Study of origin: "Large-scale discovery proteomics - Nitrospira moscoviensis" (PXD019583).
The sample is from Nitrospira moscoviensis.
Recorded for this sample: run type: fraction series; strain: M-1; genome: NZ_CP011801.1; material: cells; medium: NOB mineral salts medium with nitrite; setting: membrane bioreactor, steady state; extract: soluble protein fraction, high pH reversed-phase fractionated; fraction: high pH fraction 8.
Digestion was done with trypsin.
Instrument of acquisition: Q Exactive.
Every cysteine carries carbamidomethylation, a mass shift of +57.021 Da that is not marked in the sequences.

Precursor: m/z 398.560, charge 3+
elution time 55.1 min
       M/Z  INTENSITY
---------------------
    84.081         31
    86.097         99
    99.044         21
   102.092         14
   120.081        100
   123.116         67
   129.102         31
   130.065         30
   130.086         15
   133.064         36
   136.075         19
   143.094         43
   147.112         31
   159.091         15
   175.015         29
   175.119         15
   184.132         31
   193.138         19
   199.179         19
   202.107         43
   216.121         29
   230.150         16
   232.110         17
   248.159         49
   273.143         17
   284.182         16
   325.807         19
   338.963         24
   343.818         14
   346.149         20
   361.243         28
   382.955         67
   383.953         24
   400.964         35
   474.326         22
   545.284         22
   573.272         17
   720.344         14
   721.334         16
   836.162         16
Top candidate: TREWFLLTK
Est. probability: 99%
Modifications: none; Monoisotopic mass: 1192.6604 Da; Intensity explained: 41%; Bonds covered: 5 of 8; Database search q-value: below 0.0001; Protein match: Chlorite dismutase (cld2, A0A0K2GDB5); Location: 146-154; Protein's organism: Nitrospira moscoviensis; Measured neutral mass: 1192.658 Da; Order not shown by the fragments: T1-W4
Annotation:
mz,ion
84.081,imm K-NH3
86.097,imm L/I
120.081,imm F
129.102,y(1)-H2O
130.086,y(1)-NH3
147.112,y(1)
159.091,imm W
230.150,y(2)-H2O
248.159,y(2)
361.243,y(3)
474.326,y(4)
545.284,a(4)
573.272,b(4)
720.344,b(5)